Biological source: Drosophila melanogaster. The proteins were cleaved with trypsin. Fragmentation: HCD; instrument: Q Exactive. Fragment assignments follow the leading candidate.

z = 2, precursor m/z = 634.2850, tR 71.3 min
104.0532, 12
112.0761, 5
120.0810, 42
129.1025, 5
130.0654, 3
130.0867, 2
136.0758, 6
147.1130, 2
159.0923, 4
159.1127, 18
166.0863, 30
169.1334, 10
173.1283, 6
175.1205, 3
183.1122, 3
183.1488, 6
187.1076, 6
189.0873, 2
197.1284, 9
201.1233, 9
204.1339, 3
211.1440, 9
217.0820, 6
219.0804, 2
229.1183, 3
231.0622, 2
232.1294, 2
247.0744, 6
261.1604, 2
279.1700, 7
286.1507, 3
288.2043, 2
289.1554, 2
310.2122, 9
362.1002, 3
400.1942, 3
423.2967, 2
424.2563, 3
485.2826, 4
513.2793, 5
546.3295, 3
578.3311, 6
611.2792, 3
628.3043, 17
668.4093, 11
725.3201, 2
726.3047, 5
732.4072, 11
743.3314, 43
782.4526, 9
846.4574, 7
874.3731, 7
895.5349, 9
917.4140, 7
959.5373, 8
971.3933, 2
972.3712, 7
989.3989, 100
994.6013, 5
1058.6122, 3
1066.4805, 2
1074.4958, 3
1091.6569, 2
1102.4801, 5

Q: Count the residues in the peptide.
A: Its length is 10 residues.

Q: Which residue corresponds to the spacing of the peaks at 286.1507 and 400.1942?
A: Subtraction gives 114.0435, which matches the residue mass of asparagine (N) (114.0429).

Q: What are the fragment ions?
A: 166.09 y1 +F, 279.17 y2 +L, 286.15 b2 +RE, 400.19 b3 +N, 513.28 b4 +L, 628.30 b5 +D, 743.33 b6 +D, 874.37 b7 +M, 989.40 b8 +D, 1102.48 b9 +L, 261.16 y2-H2O, 611.28 b5-NH3, 725.32 b6-H2O, 726.30 b6-NH3, 971.39 b8-H2O, 972.37 b8-NH3, 485.28 a4, 201.12 int. LD-CO, 219.08 int. DM-CO, 229.12 int. LD, 231.06 int. DD, 247.07 int. DM, 362.10 int. DDM, 104.05 imm(M), 120.08 imm(F)

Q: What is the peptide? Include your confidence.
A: RENLDDMDLF (prob. 99%)

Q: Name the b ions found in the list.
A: b2, b3, b4, b5, b6, b7, b8 and b9.

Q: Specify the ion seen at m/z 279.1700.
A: For m/z 279.1700, the assignment is y2: the last 2 residues (LF), charge 1+.